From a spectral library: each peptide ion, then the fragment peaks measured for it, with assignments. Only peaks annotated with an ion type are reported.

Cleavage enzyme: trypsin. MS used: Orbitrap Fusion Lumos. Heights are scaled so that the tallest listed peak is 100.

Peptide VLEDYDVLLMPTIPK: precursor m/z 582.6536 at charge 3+
147.112	24	y(1)
185.164	41	a(2)
213.160	36	b(2)
226.156	20	y(2)-H2O
244.166	100	y(2)
278.180	13	y(5)²⁺
342.204	18	b(3)
493.191	12	int. DYDV
555.351	90	y(5)
686.389	45	y(6)
735.323	40	b(6)
799.479	48	y(7)
834.383	27	b(7)
912.565	17	y(8)
947.480	18	b(8)
Certainty: very strong, 99%